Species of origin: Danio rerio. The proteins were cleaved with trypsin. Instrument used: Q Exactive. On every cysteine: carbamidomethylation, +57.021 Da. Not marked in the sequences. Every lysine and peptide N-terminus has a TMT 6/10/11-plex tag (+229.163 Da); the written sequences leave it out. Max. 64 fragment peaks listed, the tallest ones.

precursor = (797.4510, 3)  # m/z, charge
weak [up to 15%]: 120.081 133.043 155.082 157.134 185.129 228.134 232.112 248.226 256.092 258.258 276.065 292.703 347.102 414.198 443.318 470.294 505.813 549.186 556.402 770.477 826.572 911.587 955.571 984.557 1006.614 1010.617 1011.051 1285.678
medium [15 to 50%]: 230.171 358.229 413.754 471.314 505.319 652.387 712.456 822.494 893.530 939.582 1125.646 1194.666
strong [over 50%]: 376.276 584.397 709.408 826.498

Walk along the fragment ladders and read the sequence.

The 3+ precursor at m/z 797.4510 corresponds to a neutral mass of 2389.331 Da.

From the C-terminus, the y series, with water plus one proton (19.018) as its origin:
y1 376.276: +357.258 = K(+229.16)
y2 505.319: +129.043 = E
y3 652.387: +147.068 = F
y4 709.408: +57.021 = G
y5 822.494: +113.086 = L/I
y6 893.530: +71.036 = A
y7 1006.614: +113.084 = L/I
From the last y ion up to MH+: 1383.72 = a gap that this step does not resolve

b ions, from the N-terminus, starting at a proton (1.007):
b1 358.229: +357.222 = Q with the terminal +229.16
b2 471.314: +113.085 = L/I
b3 584.397: +113.083 = L/I
b4 712.456: +128.059 = Q
b 826.498: +114.042 = possibly N, or G + G
b 939.582: +113.084 = L/I
b 1010.617: +71.035 = A
b 1125.646: +115.029 = D
b 1285.678: +160.032 = C(+57.02)

Between the cleavages of b 1285.678 and y 1006.614, by the precursor mass: 99.05 = V

The steps fix QLLQ[114.042]LADCVLALGFEK, where a mass stands for residues that they leave open. I and L are not distinguished.

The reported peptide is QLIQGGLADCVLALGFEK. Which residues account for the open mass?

Gap 114.042 -> GG (114.043)
Total: 2389.344 Da calculated, 2389.331 Da from the precursor.

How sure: high
Peak identities: imm(F) at 120.081, imm(C(cam)) at 133.043, LA-CO internal at 157.134, LA internal at 185.129, GGL internal at 228.134, whole tag at 230.171, DC internal at 276.065, ADC internal at 347.102, b1+ at 358.229, y1+ at 376.276, a2+ at 443.318, b2+ at 471.314, y2+ at 505.319, a3+ at 556.402, b3+ at 584.397, y3+ at 652.387, y4+ at 709.408, b4+ at 712.456, y5+ at 822.494, b6+ at 826.498, y6+ at 893.530, a7+ at 911.587, b7+ at 939.582, y7+ at 1006.614, b8+ at 1010.617, b9+ at 1125.646, b10+ at 1285.678